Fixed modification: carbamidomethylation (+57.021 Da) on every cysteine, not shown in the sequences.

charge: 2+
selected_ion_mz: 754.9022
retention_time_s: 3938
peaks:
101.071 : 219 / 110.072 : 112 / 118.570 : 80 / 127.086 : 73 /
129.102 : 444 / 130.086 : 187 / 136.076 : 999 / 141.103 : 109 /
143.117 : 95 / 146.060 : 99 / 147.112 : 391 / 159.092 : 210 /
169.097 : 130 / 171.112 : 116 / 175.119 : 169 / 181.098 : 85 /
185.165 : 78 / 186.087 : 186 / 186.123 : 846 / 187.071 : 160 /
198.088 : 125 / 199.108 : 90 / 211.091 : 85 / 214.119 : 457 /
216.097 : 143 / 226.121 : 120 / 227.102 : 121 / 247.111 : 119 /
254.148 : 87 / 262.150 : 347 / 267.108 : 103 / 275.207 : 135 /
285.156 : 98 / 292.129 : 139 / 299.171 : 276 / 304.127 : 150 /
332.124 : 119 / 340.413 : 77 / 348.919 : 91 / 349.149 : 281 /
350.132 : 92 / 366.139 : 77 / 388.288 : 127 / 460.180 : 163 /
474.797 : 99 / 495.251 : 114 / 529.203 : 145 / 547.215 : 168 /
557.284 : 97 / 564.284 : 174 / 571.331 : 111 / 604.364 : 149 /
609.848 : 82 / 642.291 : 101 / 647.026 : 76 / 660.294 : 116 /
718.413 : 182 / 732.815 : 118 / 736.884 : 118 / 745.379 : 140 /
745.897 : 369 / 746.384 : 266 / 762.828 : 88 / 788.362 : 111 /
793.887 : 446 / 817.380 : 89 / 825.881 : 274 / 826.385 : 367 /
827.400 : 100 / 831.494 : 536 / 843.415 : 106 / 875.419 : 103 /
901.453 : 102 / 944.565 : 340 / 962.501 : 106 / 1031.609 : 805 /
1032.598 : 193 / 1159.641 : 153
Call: EGYQSLLNTDLKK
Estimated confidence: confident, 99%
PTMs: none
Molecular formula: C66H109N17O23
Calculated mass: 1507.7882 Da
Precursor error: +1.1 ppm
Matched intensity: 43%
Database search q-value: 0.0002
Protein: Xylose isomerase (AXG93_4697s1180, A0A176VQA8)
Position in protein: 251-263
Stretches of unproven order: E1-G2, T9-D10
Fragment ions: 136.076 (Y immonium); 1031.609 (y9); 831.494 (y7); 129.102 (y1-18); 147.112 (y1); 745.897 (parent-18^2); 944.565 (y8); 349.149 (GYQ internal); 746.384 (parent-17^2); 101.071 (Q immonium); 130.086 (y1-17); 718.413 (y6); 547.215 (b5-18); 460.180 (b4-18); 187.071 (b2); 604.364 (y5); 275.207 (y2); 388.288 (y3); 332.124 (b3-18); 660.294 (b6-18); 571.331 (y10-18^2); 350.132 (b3)

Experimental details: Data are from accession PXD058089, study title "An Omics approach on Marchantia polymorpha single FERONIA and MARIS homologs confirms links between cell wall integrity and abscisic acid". organism=Marchantia polymorpha. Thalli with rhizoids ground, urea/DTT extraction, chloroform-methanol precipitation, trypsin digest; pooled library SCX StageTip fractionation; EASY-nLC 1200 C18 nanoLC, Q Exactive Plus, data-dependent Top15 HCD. Experimental condition: run type: fraction series; material: thallus with rhizoids; pooled conditions: Tak-1, Tak-2, Mpfer-1, Mpmri-1; extract: strong cation exchange fractionation; fraction: SCX fraction 8. The protein sample was treated with trypsin for digestion. The instrument in this experiment was Q Exactive Plus; ions were fragmented by HCD.